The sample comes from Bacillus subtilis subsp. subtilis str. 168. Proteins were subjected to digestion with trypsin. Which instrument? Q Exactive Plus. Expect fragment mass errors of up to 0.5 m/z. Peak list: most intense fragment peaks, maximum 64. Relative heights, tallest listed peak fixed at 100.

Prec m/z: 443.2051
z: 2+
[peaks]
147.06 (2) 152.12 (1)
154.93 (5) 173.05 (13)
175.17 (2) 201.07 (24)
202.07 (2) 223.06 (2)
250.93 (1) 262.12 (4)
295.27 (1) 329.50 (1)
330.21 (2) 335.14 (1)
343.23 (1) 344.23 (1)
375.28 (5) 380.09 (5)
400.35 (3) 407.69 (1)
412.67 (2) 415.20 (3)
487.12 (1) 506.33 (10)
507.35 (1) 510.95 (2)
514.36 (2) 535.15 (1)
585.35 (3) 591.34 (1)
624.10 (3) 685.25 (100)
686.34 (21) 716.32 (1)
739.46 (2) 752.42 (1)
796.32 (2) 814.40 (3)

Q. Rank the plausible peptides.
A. AEYM[Oxidation]LDK, almost certain

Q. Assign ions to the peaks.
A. 262.12 y2, 375.28 y3, 685.25 y5, 814.40 y6, 201.07 b2, 510.95 b4, 624.10 b5, 739.46 b6, 173.05 a2, 686.34 y5 isotope

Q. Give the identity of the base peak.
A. The signal at m/z 685.25 corresponds to y5, namely the last 5 residues (YMLDK), charge 1+.

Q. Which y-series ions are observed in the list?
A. y2, y3, y5 and y6.

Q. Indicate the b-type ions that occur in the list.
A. b2, b4, b5 and b6.

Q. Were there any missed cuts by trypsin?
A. No missed sites.